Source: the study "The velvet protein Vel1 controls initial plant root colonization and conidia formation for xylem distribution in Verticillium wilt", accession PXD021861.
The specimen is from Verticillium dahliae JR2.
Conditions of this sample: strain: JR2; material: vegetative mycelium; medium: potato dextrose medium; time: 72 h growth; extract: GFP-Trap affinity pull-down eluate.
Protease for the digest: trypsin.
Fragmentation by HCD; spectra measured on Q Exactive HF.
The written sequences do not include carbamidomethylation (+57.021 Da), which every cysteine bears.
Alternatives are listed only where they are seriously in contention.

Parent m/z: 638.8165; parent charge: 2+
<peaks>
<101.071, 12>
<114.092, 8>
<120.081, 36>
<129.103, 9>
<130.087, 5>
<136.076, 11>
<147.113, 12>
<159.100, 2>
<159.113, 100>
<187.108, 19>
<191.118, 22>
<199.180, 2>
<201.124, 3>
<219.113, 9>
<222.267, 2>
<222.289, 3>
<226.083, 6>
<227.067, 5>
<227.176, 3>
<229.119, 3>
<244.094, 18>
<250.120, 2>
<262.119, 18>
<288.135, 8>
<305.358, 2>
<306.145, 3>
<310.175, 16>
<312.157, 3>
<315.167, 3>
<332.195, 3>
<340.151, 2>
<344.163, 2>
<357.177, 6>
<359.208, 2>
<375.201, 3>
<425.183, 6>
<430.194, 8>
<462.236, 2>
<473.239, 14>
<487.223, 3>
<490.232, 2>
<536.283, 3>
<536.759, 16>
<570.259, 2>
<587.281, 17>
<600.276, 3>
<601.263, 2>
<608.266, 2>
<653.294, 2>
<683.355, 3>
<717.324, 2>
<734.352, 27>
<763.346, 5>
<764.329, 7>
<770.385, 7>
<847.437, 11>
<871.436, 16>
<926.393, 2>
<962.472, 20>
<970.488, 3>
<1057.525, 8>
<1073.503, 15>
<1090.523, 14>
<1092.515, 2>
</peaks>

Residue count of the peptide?
It contains 10 residues.

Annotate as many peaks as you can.
101.071 -> imm(Q); 120.081 -> imm(F); 129.103 -> y(1)-H2O+; 130.087 -> y(1)-NH3+; 136.076 -> imm(Y); 147.113 -> y(1)+; 159.113 -> a(2)+; 187.108 -> b(2)+; 201.124 -> internal-DI-CO; 229.119 -> internal-DI; 244.094 -> internal-QD; 262.119 -> internal-FN; 310.175 -> y(2)+; 315.167 -> b(3)+; 357.177 -> internal-QDI; 375.201 -> internal-IFN; 425.183 -> internal-FNY; 430.194 -> b(4)+; 473.239 -> y(3)+; 490.232 -> internal-DIFN; 536.759 -> y(8)-H2O++; 570.259 -> y(4)-NH3+; 587.281 -> y(4)+; 717.324 -> y(5)-NH3+; 734.352 -> y(5)+; 847.437 -> y(6)+; 962.472 -> y(7)+; 1073.503 -> y(8)-NH3+; 1090.523 -> y(8)+

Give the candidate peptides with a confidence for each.
SVQDIFNYYK (prob. 99%)
Likely also present: AFSVTSFGFGQK/2 at m/z 638.32, with 219.113 -> b(2)+; 306.145 -> b(3)+; 332.195 -> y(3)+; 536.283 -> y(5)+; 683.355 -> y(6)+; 770.385 -> y(7)+; 871.436 -> y(8)+